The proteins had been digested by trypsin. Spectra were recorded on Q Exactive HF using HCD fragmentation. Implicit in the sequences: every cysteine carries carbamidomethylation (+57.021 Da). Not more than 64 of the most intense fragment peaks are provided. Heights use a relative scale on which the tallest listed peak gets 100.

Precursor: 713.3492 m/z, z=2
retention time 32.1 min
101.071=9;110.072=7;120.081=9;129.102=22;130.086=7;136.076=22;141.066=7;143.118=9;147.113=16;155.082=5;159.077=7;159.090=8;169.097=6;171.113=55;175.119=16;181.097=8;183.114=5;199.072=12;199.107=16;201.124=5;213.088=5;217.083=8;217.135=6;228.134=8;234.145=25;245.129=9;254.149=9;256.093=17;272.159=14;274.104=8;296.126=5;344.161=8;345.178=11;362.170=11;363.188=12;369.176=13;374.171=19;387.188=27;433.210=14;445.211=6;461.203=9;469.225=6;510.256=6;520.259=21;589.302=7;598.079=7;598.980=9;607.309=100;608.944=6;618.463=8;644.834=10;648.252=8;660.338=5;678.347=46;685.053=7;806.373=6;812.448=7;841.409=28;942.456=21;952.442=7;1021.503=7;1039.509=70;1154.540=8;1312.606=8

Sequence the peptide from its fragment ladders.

The uncharged mass of the precursor at m/z 713.3492 (2+) is 1424.684 Da.

y series (read from the C-terminus; start 19.018, water plus a proton):
y1 147.113: +128.095 = K
y2 234.145: +87.032 = S
y3 363.188: +129.043 = E
y4 510.256: +147.068 = F
y5 607.309: +97.053 = P
y6 678.347: +71.038 = A
y7 841.409: +163.062 = Y
y8 942.456: +101.047 = T
y9 1039.509: +97.053 = P
y10 1154.540: +115.031 = D
y12 1312.606: +158.066 = a gap, perhaps A + S, or G + T
MH+ - last y ion: 113.09 = L/I

b ions read from the N-terminal end; the starting point is a proton (1.007):
b2 171.113: +170.106 = a gap, perhaps A + V, or G + L/I
b3 272.159: +101.046 = T
b4 387.188: +115.029 = D

b 171.113 plus y 1312.606 differs from the neutral mass plus two protons by 57.02 = G

The peptide IGTDPTYAPFESK is the match, with a theoretical mass of 1424.682 Da. Note that the steps do not separate L from I.

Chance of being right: 0.99
Annotated peaks: 120.081 -> imm. F, 129.102 -> y(1)-H2O, 130.086 -> y(1)-NH3, 136.076 -> imm. Y, 141.066 -> internal-GT-H2O, 143.118 -> a(2), 147.113 -> y(1), 159.077 -> internal-GT, 169.097 -> internal-AP, 171.113 -> b(2), 181.097 -> internal-PT-H2O, 199.072 -> internal-TD-H2O, 199.107 -> internal-PT, 213.088 -> internal-DP, 217.083 -> internal-TD, 217.135 -> internal-PF-CO, 234.145 -> y(2), 245.129 -> internal-PF, 254.149 -> b(3)-H2O, 256.093 -> internal-GTD-H2O, 272.159 -> b(3), 274.104 -> internal-GTD, 344.161 -> internal-PTY-H2O, 345.178 -> y(3)-H2O, 362.170 -> internal-PTY, 363.188 -> y(3), 369.176 -> b(4)-H2O, 374.171 -> internal-PFE, 387.188 -> b(4), 433.210 -> internal-PTYA, 445.211 -> internal-APFE, 461.203 -> internal-PFES, 510.256 -> y(4), 520.259 -> y(9)++, 589.302 -> y(5)-H2O, 607.309 -> y(5), 660.338 -> y(6)-H2O, 678.347 -> y(6), 841.409 -> y(7), 942.456 -> y(8), 1021.503 -> y(9)-H2O, 1039.509 -> y(9), 1154.540 -> y(10), 1312.606 -> y(12)